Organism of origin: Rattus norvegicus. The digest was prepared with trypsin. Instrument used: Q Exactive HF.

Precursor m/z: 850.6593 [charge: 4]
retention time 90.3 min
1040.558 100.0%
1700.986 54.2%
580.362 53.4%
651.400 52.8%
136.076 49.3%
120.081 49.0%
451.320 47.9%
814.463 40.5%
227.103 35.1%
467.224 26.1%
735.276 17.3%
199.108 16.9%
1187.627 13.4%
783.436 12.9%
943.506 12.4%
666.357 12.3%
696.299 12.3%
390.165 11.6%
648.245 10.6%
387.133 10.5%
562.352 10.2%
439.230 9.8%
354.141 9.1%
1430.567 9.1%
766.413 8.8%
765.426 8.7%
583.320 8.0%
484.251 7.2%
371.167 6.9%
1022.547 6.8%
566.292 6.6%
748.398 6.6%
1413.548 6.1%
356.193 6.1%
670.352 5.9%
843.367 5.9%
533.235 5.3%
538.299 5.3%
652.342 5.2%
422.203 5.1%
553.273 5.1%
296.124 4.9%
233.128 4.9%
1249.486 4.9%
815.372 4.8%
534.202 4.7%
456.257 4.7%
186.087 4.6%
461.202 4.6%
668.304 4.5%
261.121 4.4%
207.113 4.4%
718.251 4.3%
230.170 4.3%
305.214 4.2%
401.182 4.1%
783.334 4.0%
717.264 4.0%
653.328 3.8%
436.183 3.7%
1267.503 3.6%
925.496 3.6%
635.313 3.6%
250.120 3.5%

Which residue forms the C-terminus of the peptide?
That is lysine (K).

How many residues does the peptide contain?
27 residues.

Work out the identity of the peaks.
y1 +K(+304.21) 451.32
y2 +E 580.36
y3 +A 651.40
y4 +Y 814.46
y5 +E 943.51
y6 +P 1040.56
y7 +F 1187.63
b2 +QG 186.09
b4 +AN 371.17
b5 +I 484.25
b6 +V 583.32
b7 +S 670.35
b8 +L 783.44
y2-H2O 562.35
y5-H2O 925.50
y6-H2O 1022.55
b4-NH3 354.14
b5-NH3 467.22
b6-NH3 566.29
b7-H2O 652.34
b7-NH3 653.33
b8-H2O 765.43
b8-NH3 766.41
a5 456.26
internal-PE-CO 199.11
internal-PE 227.10
internal-GANI 356.19
internal-PEC(+57.02) 387.13
internal-PEY 390.17
internal-YGTN 436.18
internal-PEYA 461.20
internal-PYGTN 533.24
internal-PEC(+57.02)F 534.20
internal-PEC(+57.02)FN 648.25
internal-PYGTNY 696.30
internal-PEC(+57.02)FNS 735.28
immonium F 120.08
immonium Y 136.08
whole tag 305.21

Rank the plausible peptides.
QGANIVSLPEC(+57.02)FNSPYGTNYFPEYAEK(+304.21) - almost certain, 99%

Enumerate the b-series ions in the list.
b2, b4, b5, b6, b7 and b8.

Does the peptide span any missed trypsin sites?
No site was missed.